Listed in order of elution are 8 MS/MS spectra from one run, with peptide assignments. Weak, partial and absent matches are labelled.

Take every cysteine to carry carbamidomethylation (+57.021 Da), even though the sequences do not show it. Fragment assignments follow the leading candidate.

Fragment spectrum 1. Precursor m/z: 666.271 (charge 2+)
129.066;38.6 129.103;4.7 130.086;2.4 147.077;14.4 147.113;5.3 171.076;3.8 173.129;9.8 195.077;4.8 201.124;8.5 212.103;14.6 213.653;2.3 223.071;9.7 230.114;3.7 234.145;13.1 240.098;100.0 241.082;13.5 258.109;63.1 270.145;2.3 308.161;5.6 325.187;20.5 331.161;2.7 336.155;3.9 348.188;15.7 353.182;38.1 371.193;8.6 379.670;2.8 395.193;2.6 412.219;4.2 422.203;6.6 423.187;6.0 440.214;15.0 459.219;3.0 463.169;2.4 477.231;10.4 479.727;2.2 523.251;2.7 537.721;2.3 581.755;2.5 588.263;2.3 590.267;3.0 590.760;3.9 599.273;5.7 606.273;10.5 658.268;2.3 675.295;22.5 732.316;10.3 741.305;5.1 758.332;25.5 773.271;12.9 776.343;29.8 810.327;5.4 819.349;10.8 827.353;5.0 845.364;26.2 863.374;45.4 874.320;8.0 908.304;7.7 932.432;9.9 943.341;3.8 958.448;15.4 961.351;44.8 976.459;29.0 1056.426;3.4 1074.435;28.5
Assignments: 147.113 (y1 +K); 234.145 (y2 +S); 348.188 (y3 +N); 477.231 (y4 +E); 606.273 (y5 +E); 773.271 (y6 +S[+79.9663]); 874.320 (y7 +T); 961.351 (y8 +S); 1074.435 (y9 +L); 537.721 (y9++); 258.109 (b2 +EQ); 371.193 (b3 +L); 129.103 (y1-H2O); 130.086 (y1-NH3); 331.161 (y3-NH3); 459.219 (y4-H2O); 588.263 (y5-H2O); 675.295 (y6-H3PO4); 776.343 (y7-H3PO4); 863.374 (y8-H3PO4); 943.341 (y8-H2O); 976.459 (y9-H3PO4); 1056.426 (y9-H2O); 240.098 (b2-H2O); 241.082 (b2-NH3); 353.182 (b3-H2O); 440.214 (b4-H2O); 230.114 (a2); 173.129 (internal LS-CO); 201.124 (internal LS)
Sequence: EQLSTS[+79.9663]EENSK (prob. 99%)
Calculated monoisotopic mass: 1330.5290 Da | Backbone bonds with an ion: 9 of 10 | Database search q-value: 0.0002

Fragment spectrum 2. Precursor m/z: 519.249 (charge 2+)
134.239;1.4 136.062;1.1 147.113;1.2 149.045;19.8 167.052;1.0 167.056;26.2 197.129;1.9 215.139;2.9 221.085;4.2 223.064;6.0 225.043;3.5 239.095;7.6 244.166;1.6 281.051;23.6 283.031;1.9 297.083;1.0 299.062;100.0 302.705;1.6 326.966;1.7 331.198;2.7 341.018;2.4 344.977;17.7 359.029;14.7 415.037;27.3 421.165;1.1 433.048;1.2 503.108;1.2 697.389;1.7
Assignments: 147.113 (y1 +K); 244.166 (y2 +P); 331.198 (y3 +S); 697.389 (y7-H3PO4); 215.139 (a2)
Sequence: ELSS[+79.9663]PISPK (prob. 65%) / ELS[+79.9663]SPISPK (prob. 20%)
The fragments leave the site open.

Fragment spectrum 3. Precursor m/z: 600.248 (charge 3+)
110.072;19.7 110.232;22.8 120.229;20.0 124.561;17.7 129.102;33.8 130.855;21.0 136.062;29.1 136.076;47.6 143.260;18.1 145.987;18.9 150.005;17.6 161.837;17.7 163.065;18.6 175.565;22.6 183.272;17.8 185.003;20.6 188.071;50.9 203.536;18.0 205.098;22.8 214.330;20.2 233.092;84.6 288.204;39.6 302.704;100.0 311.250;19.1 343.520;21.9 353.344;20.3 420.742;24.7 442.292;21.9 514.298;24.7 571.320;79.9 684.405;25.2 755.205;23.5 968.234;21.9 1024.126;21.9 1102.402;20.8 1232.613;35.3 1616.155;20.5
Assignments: 288.204 (y2 +LR); 514.298 (y4 +PE); 571.320 (y5 +G); 684.405 (y6 +L); 110.072 (immonium H); 136.076 (immonium Y)
Sequence: AS[+79.9663]YSS[+79.9663]QHGHLGPELR (prob. 25%) / AS[+79.9663]YS[+79.9663]SQHGHLGPELR (prob. 25%) / ASYS[+79.9663]S[+79.9663]QHGHLGPELR (prob. 20%) / AS[+79.9663]Y[+79.9663]SSQHGHLGPELR (prob. 10%)
The fragments leave the site open.

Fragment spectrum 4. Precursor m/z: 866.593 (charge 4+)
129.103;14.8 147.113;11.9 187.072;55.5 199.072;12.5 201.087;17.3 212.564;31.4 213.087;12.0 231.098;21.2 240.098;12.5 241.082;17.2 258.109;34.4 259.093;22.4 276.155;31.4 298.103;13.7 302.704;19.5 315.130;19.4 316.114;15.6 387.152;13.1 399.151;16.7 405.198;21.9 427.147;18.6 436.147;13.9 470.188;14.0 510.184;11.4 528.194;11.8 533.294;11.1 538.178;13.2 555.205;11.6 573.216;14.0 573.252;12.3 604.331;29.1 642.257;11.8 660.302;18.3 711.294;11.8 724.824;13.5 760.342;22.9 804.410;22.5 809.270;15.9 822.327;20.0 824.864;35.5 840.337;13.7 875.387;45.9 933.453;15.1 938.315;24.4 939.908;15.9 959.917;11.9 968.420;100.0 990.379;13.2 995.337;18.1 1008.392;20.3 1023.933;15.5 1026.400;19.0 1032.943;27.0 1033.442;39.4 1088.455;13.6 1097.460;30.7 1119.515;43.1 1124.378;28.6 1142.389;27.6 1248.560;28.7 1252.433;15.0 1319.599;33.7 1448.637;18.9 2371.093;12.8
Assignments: 147.113 (y1 +K); 276.155 (y2 +E); 405.198 (y3 +E); 533.294 (y4 +K); 604.331 (y5 +A); 804.410 (y7 +AE); 933.453 (y8 +E); 1119.515 (y10 +GE); 1248.560 (y11 +E); 1319.599 (y12 +A); 660.302 (y12++); 1448.637 (y13 +E); 724.824 (y13++); 760.342 (y14++ +A); 824.864 (y15++ +E); 875.387 (y16++ +T); 939.908 (y17++ +E); 968.420 (y18++ +G); 1032.943 (y19++ +E); 1097.460 (y20++ +E); 187.072 (b2 +EG); 1142.389 (b10); 129.103 (y1-H2O); 1023.933 (y19-H2O++); 1088.455 (y20-H2O++); 809.270 (b7-H2O); 938.315 (b8-H2O); 995.337 (b9-H2O); 1124.378 (b10-H2O); 1252.433 (b11-H2O); 201.087 (internal EA); 213.087 (internal ET-H2O); 231.098 (internal ET); 240.098 (internal EQ-H2O); 241.082 (internal EE-H2O); 258.109 (internal EQ); 259.093 (internal EE); 298.103 (internal EEG-H2O); 315.130 (internal GEQ); 316.114 (internal EEG); 387.152 (internal EQE); 1033.442 (y19++ isotope)
Sequence: EGSS[+79.9663]EKEEGEQEEGETEAEAEGEEAEAKEEK (prob. 60%) / EGS[+79.9663]SEKEEGEQEEGETEAEAEGEEAEAKEEK (prob. 35%)
The fragments leave the site open.

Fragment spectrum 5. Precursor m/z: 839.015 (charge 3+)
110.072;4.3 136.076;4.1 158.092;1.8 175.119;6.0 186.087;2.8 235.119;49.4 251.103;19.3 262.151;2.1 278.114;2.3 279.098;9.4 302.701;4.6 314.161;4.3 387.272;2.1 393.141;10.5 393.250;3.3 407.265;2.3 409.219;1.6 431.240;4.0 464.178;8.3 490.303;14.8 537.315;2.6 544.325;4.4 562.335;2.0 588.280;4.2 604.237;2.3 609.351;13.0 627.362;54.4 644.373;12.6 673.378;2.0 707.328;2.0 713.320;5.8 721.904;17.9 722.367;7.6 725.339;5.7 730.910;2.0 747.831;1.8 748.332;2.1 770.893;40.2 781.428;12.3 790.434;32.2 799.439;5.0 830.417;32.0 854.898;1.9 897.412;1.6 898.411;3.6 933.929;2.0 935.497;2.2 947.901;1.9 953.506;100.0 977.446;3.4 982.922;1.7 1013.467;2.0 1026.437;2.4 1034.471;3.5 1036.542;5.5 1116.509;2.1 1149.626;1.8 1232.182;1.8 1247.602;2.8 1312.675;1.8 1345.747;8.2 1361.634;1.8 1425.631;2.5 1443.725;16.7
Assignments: 175.119 (y1 +R); 262.151 (y2 +S); 409.219 (y3 +F); 537.315 (y4 +K); 1425.631 (y12); 713.320 (y12++); 982.922 (y17++); 1026.437 (y18++ +S); 279.098 (b2 +DY); 393.141 (b3 +N); 464.178 (b4 +A); 158.092 (y1-NH3); 1361.634 (y12-CH4SO); 747.831 (y13-H3PO4++); 854.898 (y15-H3PO4++); 898.411 (y16-H3PO4++); 933.929 (y17-H3PO4++); 977.446 (y18-H3PO4++); 604.237 (b6-H2O); 251.103 (a2); 136.076 (immonium Y); 748.332 (y13-H3PO4++ isotope)
Sequence: DYNASASTIS[+79.9663]PPSSM[+15.9949]EEDKFSR (prob. 98%)
Calculated monoisotopic mass: 2514.0258 Da | Backbone bonds with an ion: 9 of 21

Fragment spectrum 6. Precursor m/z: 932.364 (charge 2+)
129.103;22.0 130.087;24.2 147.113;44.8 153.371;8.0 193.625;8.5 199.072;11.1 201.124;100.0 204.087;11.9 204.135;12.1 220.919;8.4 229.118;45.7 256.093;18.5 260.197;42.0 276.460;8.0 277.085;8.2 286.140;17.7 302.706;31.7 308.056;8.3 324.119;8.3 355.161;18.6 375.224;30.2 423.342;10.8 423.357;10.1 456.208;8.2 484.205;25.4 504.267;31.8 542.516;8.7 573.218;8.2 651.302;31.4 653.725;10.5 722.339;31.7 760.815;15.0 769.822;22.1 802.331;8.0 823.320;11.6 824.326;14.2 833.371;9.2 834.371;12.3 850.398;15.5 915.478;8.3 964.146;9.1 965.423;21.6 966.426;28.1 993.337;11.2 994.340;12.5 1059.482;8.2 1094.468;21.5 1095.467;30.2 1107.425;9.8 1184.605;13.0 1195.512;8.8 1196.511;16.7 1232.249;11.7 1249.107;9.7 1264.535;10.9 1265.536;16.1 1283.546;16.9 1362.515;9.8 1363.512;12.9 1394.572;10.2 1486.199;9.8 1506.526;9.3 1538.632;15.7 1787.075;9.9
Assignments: 147.113 (y1 +K); 260.197 (y2 +I); 375.224 (y3 +D); 504.267 (y4 +E); 651.302 (y5 +M[+15.9949]); 722.339 (y6 +A); 850.398 (y7 +Q); 965.423 (y8 +D); 1094.468 (y9 +E); 1195.512 (y10 +T); 1362.515 (y11 +S[+79.9663]); 229.118 (b2 +DI); 286.140 (b3 +G); 129.103 (y1-H2O); 130.087 (y1-NH3); 833.371 (y7-NH3); 1264.535 (y11-H3PO4); 355.161 (b4-H2O); 484.205 (b5-H2O); 201.124 (a2); 277.085 (internal M[+15.9949]E); 1265.536 (y11-H3PO4 isotope); 1363.512 (y11 isotope)
Sequence: DIGSES[+79.9663]TEDQAM[+15.9949]EDIK (prob. 90%) / DIGS[+79.9663]ESTEDQAM[+15.9949]EDIK (prob. 5%)
The fragments leave the site open.
Calculated monoisotopic mass: 1862.7129 Da | Backbone bonds with an ion: 13 of 15 | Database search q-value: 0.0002

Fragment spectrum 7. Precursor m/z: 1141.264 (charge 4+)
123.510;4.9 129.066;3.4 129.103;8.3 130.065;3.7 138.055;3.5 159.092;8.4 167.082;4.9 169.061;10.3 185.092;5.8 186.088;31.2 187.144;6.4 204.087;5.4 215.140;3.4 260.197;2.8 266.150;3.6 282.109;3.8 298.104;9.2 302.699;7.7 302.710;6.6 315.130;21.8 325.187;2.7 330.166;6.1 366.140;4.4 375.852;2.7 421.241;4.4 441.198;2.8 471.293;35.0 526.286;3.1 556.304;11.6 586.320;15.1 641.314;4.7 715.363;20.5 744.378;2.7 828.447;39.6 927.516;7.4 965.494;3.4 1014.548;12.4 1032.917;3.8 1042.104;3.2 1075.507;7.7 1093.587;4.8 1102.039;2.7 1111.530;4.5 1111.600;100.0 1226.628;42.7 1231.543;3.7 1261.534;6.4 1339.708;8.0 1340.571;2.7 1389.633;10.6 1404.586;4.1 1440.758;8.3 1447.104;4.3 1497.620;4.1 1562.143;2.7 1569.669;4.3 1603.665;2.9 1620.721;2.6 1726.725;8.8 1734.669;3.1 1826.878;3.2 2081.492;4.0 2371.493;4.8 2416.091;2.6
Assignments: 260.197 (y2 +LK); 471.293 (y4 +PN); 586.320 (y5 +D); 715.363 (y6 +E); 828.447 (y7 +L); 927.516 (y8 +V); 1014.548 (y9 +S); 1111.600 (y10 +P); 556.304 (y10++); 1226.628 (y11 +D); 1339.708 (y12 +L); 1440.758 (y13 +T); 186.088 (b2 +GQ); 315.130 (b3 +E); 1111.530 (b20++); 129.103 (y1-H2O); 1093.587 (y10-H2O); 169.061 (b2-NH3); 298.104 (b3-NH3); 1603.665 (b28-NH3++); 167.082 (internal PS-H2O); 185.092 (internal PS); 187.144 (internal TL-CO); 215.140 (internal TL); 325.187 (internal PNL); 330.166 (internal TLD); 526.286 (internal PSVLE); 641.314 (internal PSVLED); 159.092 (immonium W)
Sequence: GQEPNDTNQYLKPPSRPSPDSSES[+79.9663]DWETLDPSVLEDPNLK (prob. 25%) / GQEPNDTNQYLKPPSRPSPDS[+79.9663]SESDWETLDPSVLEDPNLK (prob. 20%) / GQEPNDTNQYLKPPSRPSPDSS[+79.9663]ESDWETLDPSVLEDPNLK (prob. 20%) / GQEPNDTNQYLKPPSRPS[+79.9663]PDSSESDWETLDPSVLEDPNLK (prob. 15%)
The fragments leave the site open.

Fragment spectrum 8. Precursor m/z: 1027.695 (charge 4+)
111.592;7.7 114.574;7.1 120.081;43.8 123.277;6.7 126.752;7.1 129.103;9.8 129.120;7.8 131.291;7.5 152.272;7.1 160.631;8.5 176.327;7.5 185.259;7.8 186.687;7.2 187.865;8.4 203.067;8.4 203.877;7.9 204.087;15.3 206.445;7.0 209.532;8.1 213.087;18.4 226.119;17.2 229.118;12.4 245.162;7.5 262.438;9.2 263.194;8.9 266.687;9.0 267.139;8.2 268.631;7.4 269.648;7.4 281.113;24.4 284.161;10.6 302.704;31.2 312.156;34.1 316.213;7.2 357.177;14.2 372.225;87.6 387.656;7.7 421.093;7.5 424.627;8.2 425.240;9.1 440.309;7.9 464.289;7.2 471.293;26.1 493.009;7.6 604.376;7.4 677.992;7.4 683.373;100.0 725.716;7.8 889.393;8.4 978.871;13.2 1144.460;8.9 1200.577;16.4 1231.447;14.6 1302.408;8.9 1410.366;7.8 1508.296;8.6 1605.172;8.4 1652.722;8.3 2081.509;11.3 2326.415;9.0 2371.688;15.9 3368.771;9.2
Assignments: 372.225 (y3 +PQK); 471.293 (y4 +V); 683.373 (y6 +PD); 1200.577 (y11); 229.118 (b2 +VE); 357.177 (b3 +Q); 129.103 (y1-H2O); 312.156 (internal VPD); 425.240 (internal PVDL); 120.081 (immonium F)
Sequence: VEQPVPDHS[+79.9663]ELVEDSS[+79.9663]PDSEPVDLFSDDSIPDVPQK (prob. 25%) / VEQPVPDHSELVEDS[+79.9663]S[+79.9663]PDSEPVDLFSDDSIPDVPQK (prob. 10%) / VEQPVPDHSELVEDSS[+79.9663]PDS[+79.9663]EPVDLFSDDSIPDVPQK (prob. 10%) / VEQPVPDHS[+79.9663]ELVEDS[+79.9663]SPDSEPVDLFSDDSIPDVPQK (prob. 5%)
The fragments leave the site open.

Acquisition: The sample material stems from Homo sapiens. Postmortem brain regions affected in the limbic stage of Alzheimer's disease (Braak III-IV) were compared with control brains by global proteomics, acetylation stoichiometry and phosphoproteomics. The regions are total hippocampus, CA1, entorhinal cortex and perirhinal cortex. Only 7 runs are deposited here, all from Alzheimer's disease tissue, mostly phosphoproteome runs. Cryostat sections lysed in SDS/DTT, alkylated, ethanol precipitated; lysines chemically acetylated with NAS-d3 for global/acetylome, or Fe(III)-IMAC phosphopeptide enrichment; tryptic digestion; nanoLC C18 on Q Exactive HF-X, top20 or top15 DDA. The sample: material: brain tissue, CA1 field of hippocampus; clinical group: Alzheimer's disease (Braak stage III-IV); extract: Fe(III)-IMAC phosphopeptide enrichment. Protein digestion was performed with trypsin. Method used for fragmentation: HCD.